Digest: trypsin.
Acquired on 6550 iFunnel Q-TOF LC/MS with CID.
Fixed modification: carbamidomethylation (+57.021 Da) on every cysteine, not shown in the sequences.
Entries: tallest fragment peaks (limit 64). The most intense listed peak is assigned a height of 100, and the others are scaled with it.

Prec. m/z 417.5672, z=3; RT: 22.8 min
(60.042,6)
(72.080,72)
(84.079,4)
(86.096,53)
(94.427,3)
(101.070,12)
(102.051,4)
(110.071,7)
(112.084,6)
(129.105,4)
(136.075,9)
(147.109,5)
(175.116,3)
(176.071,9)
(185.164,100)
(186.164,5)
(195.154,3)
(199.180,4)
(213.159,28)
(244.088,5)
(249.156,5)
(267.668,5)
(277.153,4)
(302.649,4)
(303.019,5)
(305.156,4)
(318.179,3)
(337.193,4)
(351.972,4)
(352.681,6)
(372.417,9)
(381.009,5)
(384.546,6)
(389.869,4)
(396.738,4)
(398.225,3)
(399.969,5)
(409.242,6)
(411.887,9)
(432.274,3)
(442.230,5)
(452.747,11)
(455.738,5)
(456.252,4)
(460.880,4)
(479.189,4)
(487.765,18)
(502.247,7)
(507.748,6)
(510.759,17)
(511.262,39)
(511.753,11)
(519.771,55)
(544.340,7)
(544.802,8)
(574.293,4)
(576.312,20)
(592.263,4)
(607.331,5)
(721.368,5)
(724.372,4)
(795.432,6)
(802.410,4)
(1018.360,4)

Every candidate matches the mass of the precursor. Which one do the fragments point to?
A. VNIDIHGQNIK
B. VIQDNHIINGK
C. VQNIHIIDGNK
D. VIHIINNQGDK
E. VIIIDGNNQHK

B; VIQDNHIINGK.

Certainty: very high, 99%
Assigned peaks:
  72.080 imm(V)
  86.096 imm(L/I)
  101.070 imm(Q)
  110.071 imm(H)
  185.164 a2
  213.159 b2
  318.179 y3
  398.225 y7++
  411.887 precursor-NH3+++
  455.738 y8++
  456.252 b4
  510.759 y9-H2O++
  511.262 y9-NH3++
  519.771 y9++
  544.340 y5
  576.312 y10++
  795.432 y7
  802.410 b7-H2O